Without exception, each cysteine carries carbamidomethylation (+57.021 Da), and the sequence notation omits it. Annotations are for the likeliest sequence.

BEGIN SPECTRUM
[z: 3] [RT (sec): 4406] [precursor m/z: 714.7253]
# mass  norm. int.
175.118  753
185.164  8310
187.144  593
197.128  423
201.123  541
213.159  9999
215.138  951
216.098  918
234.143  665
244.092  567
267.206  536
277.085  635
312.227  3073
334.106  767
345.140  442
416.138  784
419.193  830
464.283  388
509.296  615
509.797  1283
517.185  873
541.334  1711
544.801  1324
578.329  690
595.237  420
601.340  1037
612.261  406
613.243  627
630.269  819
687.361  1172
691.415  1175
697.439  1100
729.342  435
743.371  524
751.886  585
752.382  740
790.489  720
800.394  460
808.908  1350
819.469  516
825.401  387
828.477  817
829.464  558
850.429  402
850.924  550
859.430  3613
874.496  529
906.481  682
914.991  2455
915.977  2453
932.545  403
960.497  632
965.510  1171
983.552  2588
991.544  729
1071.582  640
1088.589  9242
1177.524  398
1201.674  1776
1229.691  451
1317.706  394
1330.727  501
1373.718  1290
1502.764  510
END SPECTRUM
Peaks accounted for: 234.143 y2+; 541.334 y5+; 697.439 y6+; 828.477 y7+; 991.544 y8+; 1088.589 y9+; 544.801 y9++; 1201.674 y10+; 601.340 y10++; 1373.718 y12+; 687.361 y12++; 1502.764 y13+; 751.886 y13++; 808.908 y14++; 859.430 y15++; 915.977 y16++; 965.510 y17++; 213.159 b2+; 312.227 b3+; 743.371 y13-NH3++; 800.394 y14-NH3++; 850.429 y15-H2O++; 850.924 y15-NH3++; 185.164 a2+; 1071.582 prec++; 187.144 internal IT-CO; 197.128 internal IT-H2O; 201.123 internal LS; 215.138 internal IT; 216.098 internal TN; 244.092 internal NE; 345.140 internal TNE; 416.138 internal NEGD; 752.382 y13++ isotope
Candidate sequences:
1. VLVITNEGDLPYMRPPLSK - 0.99
Calculated mass: 2141.1555 Da
Error: -0.6 ppm
Share of listed intensity explained: 73%
Bonds covered: 13 of 18
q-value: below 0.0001

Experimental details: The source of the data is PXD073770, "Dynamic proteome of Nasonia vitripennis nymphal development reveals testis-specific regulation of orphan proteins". The sample comes from Nasonia vitripennis. Digestion of the proteins employed trypsin. MS/MS acquired on Q Exactive HF.